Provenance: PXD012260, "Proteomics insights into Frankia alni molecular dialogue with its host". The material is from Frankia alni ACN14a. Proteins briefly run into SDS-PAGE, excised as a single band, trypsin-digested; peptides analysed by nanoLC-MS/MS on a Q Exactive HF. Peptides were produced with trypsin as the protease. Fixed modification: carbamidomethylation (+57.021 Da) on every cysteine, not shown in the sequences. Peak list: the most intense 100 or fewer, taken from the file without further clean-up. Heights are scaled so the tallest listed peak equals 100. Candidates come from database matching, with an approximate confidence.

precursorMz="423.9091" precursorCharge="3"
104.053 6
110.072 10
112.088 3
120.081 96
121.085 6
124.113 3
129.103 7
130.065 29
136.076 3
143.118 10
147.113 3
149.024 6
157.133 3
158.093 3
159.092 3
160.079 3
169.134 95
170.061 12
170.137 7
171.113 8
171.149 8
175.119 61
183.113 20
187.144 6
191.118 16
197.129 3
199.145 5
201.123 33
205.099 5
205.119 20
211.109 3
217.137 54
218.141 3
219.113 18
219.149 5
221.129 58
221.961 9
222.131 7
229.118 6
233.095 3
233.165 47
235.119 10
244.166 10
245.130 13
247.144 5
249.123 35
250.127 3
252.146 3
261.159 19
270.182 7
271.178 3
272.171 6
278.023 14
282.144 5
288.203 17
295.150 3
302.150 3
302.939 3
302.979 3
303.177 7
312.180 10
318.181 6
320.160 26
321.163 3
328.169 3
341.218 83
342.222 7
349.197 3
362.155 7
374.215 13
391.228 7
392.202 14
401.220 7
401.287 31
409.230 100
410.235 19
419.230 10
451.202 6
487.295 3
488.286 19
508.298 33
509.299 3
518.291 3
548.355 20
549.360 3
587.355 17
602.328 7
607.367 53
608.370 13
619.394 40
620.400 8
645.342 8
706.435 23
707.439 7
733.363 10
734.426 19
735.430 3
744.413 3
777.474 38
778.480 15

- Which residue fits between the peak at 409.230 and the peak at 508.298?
  Gap of 99.068 observed, consistent with residue mass 99.068 for valine (V).

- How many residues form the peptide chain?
  A total of 11 residues.

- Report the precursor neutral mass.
  Evaluating 3 × (m/z − 1.00728) gives 1268.705 Da.

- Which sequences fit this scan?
  LMTFAVVVPHR (very strong, 99%)

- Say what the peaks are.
  104.053 imm M; 110.072 imm H; 112.088 imm R-NH3; 120.081 imm F; 121.085 imm F isotope; 158.093 y1-NH3; 175.119 y1; 205.119 y3 2+; 217.137 a2; 218.141 a2 isotope; 245.130 b2; 270.182 internal AVV; 295.150 y2-NH3; 302.150 internal TFA-H2O; 312.180 y2; 318.181 a3; 320.160 internal TFA; 321.163 internal TFA isotope; 328.169 b3-H2O; 392.202 y3-NH3; 409.230 y3; 410.235 y3 isotope; 419.230 internal TFAV; 451.202 internal MTFA; 508.298 y4; 509.299 y4 isotope; 607.367 y5; 608.370 y5 isotope; 645.342 b6-H2O; 706.435 y6; 707.439 y6 isotope; 744.413 b7-H2O; 777.474 y7; 778.480 y7 isotope

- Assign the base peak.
  The peak at m/z 409.230 is y3: the last 3 residues (PHR), charge 1+.